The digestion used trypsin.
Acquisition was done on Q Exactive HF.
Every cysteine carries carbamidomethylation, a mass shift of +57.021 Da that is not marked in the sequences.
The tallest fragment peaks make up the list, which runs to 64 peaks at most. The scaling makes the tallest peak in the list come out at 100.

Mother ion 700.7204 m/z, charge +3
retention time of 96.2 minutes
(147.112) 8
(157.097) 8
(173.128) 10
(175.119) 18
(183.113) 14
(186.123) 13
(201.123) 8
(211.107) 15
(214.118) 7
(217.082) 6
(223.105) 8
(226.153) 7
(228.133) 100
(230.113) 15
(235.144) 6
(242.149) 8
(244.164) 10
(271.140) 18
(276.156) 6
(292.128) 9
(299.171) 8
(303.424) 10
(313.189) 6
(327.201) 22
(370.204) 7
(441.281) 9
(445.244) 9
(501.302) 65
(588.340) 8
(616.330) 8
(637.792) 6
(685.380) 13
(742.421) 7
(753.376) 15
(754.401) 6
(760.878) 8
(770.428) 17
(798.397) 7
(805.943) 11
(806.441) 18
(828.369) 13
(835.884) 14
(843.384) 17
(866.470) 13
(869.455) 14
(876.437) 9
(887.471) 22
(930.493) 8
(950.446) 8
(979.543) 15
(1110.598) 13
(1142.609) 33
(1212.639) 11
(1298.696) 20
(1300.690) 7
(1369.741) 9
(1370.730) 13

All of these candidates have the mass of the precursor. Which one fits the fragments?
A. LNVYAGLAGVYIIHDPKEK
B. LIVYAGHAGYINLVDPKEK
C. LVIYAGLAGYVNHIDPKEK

A

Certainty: 0.99
Assigned peaks: 147.112 y1, 157.097 internal-GV, 186.123 internal-NV-CO, 211.107 b2-NH3, 214.118 internal-NV, 226.153 internal-PK, 228.133 b2, 242.149 y4-H2O²⁺, 276.156 y2, 292.128 internal-YAG, 299.171 internal-GLAG, 327.201 b3, 501.302 y4, 616.330 y5, 685.380 y12²⁺, 753.376 y6, 770.428 y14²⁺, 805.943 y15²⁺, 806.441 y15²⁺ M+1, 866.470 y7, 887.471 y16²⁺, 979.543 y8, 1142.609 y9, 1298.696 y11, 1369.741 y12